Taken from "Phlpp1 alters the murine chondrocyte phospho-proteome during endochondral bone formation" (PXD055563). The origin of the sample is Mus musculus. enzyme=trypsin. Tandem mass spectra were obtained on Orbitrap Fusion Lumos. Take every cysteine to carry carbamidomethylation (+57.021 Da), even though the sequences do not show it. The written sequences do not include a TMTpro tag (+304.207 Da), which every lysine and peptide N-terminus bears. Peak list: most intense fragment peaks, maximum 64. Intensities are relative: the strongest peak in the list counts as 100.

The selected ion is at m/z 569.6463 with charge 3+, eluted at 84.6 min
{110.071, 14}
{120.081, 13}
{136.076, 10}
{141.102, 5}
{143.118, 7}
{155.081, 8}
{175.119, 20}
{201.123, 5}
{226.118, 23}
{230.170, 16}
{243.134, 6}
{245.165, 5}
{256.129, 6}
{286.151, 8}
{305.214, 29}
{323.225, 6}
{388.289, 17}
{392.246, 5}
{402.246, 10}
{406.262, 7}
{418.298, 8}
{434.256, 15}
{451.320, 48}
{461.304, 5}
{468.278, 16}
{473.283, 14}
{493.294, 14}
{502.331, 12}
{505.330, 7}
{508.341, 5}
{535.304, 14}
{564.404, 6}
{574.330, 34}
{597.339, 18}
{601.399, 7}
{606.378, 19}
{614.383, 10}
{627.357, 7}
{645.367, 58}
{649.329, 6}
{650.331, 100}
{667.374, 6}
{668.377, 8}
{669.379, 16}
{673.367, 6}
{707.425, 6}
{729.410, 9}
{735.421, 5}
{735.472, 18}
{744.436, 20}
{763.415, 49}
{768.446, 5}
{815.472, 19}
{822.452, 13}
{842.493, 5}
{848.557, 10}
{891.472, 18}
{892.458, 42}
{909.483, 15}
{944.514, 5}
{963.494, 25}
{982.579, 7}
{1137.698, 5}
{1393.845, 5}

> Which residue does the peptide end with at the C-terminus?
Arginine, R.

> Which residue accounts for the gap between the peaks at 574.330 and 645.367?
Between the peaks lies a gap of 71.037, matching alanine (A), for which the residue mass is 71.037.

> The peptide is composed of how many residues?
Number of residues: 13.

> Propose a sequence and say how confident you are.
- ETDLEAVATAVQR	99%

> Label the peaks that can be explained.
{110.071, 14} unassigned
{120.081, 13} unassigned
{136.076, 10} unassigned
{141.102, 5} unassigned
{143.118, 7} unassigned
{155.081, 8} unassigned
{175.119, 20} y1
{201.123, 5} unassigned
{226.118, 23} unassigned
{230.170, 16} unassigned
{243.134, 6} internal LE
{245.165, 5} unassigned
{256.129, 6} unassigned
{286.151, 8} y2-NH3
{305.214, 29} tag ion
{323.225, 6} unassigned
{388.289, 17} unassigned
{392.246, 5} unassigned
{402.246, 10} y3
{406.262, 7} a1
{418.298, 8} unassigned
{434.256, 15} b1
{451.320, 48} unassigned
{461.304, 5} unassigned
{468.278, 16} unassigned
{473.283, 14} y4
{493.294, 14} unassigned
{502.331, 12} unassigned
{505.330, 7} unassigned
{508.341, 5} unassigned
{535.304, 14} b2
{564.404, 6} unassigned
{574.330, 34} y5
{597.339, 18} unassigned
{601.399, 7} unassigned
{606.378, 19} unassigned
{614.383, 10} unassigned
{627.357, 7} y6-H2O
{645.367, 58} y6
{649.329, 6} unassigned
{650.331, 100} b3
{667.374, 6} unassigned
{668.377, 8} unassigned
{669.379, 16} unassigned
{673.367, 6} unassigned
{707.425, 6} unassigned
{729.410, 9} unassigned
{735.421, 5} a4
{735.472, 18} unassigned
{744.436, 20} y7
{763.415, 49} b4
{768.446, 5} unassigned
{815.472, 19} y8
{822.452, 13} unassigned
{842.493, 5} unassigned
{848.557, 10} unassigned
{891.472, 18} unassigned
{892.458, 42} b5
{909.483, 15} unassigned
{944.514, 5} y9
{963.494, 25} b6
{982.579, 7} unassigned
{1137.698, 5} unassigned
{1393.845, 5} unassigned

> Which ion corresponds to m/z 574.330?
m/z 574.330: y5, the last 5 residues (TAVQR), charge 1+.